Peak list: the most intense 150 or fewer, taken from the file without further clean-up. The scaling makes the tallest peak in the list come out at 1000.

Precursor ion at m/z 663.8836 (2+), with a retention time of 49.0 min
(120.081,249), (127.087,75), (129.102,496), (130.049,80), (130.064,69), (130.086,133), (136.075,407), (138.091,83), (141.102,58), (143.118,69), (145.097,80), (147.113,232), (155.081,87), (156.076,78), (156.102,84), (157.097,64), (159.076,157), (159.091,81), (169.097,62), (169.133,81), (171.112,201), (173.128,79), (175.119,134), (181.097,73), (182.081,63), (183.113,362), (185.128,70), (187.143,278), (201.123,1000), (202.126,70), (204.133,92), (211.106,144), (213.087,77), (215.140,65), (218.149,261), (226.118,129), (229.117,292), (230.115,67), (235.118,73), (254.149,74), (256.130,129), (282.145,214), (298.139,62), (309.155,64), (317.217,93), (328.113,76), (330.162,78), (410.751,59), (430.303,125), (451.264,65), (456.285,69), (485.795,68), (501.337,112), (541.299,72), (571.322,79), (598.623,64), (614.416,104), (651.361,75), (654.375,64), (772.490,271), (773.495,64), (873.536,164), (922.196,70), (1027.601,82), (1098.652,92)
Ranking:
* EVAGPTGTLALVAK - secure, 99%
Modifications: none
Elemental formula: C59H103N15O19
Monoisotopic mass: 1325.7555 Da
Precursor mass error: -2.1 ppm
Explained intensity: 50%
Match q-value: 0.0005
Residues the ladder does not order: E1-V2, G7-T8
Peaks accounted for: 129.10 = y1-18, 130.09 = y1-17, 147.11 = y1, 201.12 = a2, 202.13 = a2 isotope, 211.11 = b2-18, 218.15 = y2, 226.12 = int AGP, 229.12 = b2, 256.13 = int GPT, 282.15 = b3-18, 317.22 = y3, 430.30 = y4, 485.80 = y10(2+), 501.34 = y5, 541.30 = int PTGTLA, 614.42 = y6, 772.49 = y8, 773.50 = y8 isotope, 873.54 = y9, 1027.60 = y11, 1098.65 = y12

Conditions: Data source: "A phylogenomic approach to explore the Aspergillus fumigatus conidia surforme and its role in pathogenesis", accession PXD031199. Sample details: material: conidial surface peptides (trypsin shaving); medium: potato dextrose agar. The proteins were cleaved with trypsin. The data come from Q Exactive HF.